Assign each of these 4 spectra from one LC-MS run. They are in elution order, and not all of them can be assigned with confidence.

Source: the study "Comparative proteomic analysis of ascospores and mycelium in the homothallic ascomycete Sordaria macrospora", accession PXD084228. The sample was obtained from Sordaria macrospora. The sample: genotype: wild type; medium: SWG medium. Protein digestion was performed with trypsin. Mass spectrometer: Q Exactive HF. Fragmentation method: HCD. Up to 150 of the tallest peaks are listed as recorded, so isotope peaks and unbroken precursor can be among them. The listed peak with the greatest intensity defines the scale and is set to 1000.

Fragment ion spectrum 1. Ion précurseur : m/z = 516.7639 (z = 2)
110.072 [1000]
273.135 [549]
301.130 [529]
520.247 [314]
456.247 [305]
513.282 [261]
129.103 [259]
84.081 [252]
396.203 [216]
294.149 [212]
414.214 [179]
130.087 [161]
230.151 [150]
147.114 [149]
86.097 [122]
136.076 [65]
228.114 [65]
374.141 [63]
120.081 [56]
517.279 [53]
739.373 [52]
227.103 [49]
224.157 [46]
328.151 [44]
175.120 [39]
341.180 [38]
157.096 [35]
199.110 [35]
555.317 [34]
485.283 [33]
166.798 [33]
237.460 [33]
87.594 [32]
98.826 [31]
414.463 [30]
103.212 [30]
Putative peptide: HYIVPEM[+15.9949]K
Estimated confidence: 99%
Competing matches: nothing close
Theoretical neutral mass: 1031.5110 Da; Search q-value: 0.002
Ion assignments: 84.08 Imm-K-NH3, 86.10 Imm-L/I, 110.07 Imm-H, 129.10 y1-H2O, 130.09 y1-NH3, 136.08 Imm-Y, 147.11 y1, 199.11 internal PE-CO, 227.10 internal PE, 230.15 y2-CH4SO, 273.14 a2, 294.15 y2, 301.13 b2, 374.14 internal PEM[+15.9949], 396.20 b3-H2O, 414.21 b3, 456.25 y4-CH4SO, 513.28 b4, 520.25 y4, 555.32 y5-CH4SO, 739.37 b6

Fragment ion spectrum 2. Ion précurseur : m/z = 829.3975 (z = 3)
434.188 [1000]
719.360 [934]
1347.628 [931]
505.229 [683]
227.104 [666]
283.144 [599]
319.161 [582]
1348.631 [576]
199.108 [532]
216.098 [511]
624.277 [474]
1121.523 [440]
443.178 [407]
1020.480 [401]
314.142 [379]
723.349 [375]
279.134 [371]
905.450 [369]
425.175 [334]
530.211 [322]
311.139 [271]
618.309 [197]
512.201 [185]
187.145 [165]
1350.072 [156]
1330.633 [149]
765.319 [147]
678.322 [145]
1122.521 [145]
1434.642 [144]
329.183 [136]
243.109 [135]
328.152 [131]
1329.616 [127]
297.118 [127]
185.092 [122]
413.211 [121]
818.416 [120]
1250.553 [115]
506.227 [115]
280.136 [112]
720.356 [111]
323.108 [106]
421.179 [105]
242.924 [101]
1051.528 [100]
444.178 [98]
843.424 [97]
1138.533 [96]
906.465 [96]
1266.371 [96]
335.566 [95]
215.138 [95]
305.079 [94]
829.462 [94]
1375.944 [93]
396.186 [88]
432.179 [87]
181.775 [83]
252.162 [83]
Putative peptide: FYNQAVSQLSPETDSVTLAN[+0.9840]GDK selected as M+1
Estimated confidence: 65%
Competing matches: nothing close
Ion assignments: 185.09 internal SP, 187.15 internal TL-CO, 199.11 internal PE-CO, 215.14 internal TL, 216.10 internal SQ, 227.10 internal PE, 243.11 internal NQ, 283.14 a2, 311.14 b2, 319.16 y3, 328.15 internal PET, 329.18 internal SQL, 413.21 internal NQAV, 425.18 b3, 434.19 y4, 443.18 internal PETD, 444.18 internal PETD 13C, 505.23 y5, 506.23 y5 13C, 530.21 internal PETDS, 618.31 y6, 624.28 b5, 719.36 y7, 723.35 b6, 818.42 y8, 905.45 y9, 1020.48 y10, 1051.53 b9, 1121.52 y11, 1122.52 y11 13C, 1138.53 b10, 1250.55 y12, 1329.62 y13-H2O, 1347.63 y13, 1348.63 y13 13C, 1434.64 y14

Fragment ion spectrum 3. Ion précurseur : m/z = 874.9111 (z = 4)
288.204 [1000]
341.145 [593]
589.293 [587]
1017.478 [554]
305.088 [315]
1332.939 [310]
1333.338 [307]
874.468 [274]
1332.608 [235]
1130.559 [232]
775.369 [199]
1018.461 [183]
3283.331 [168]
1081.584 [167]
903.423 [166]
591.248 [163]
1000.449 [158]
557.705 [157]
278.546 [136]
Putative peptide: VAGAALDVFPNEPAAN[+0.9840]GDYFTNELNQWGEDLR selected as M+2
Estimated confidence: 40%
Competing matches: VAGAALDVFPN[+0.9840]EPAANGDYFTNELNQWGEDLR selected as M+2 - 10%; VAGAALDVFPNEPAANGDYFTN[+0.9840]ELNQWGEDLR selected as M+2 - 5%
Ion assignments, taking the likeliest candidate: 288.20 y2, 341.15 internal PNE, 589.29 y5, 775.37 y6, 903.42 y7, 1000.45 y8-NH3, 1017.48 y8, 1130.56 y9

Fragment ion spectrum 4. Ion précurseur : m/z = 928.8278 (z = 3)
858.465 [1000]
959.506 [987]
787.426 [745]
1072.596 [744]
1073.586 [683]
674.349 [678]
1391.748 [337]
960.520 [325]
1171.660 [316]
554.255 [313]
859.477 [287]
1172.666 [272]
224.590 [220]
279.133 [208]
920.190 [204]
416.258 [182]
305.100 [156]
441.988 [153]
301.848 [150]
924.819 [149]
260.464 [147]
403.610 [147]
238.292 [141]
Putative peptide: GNTAAGVFTQPYALGYVLTALEEAVAR selected as M+2
Estimated confidence: 80%
Competing matches: GN[+0.9840]TAAGVFTQPYALGYVLTALEEAVAR selected as M+1 - 5%
The 1 Da shift has two readings: isotope or deamidation.
Ion assignments, taking the likeliest candidate: 416.26 y4, 554.26 b7-NH3, 674.35 y6, 787.43 y7, 858.47 y8, 959.51 y9, 1072.60 y10, 1171.66 y11, 1172.67 y11 13C, 1391.75 y13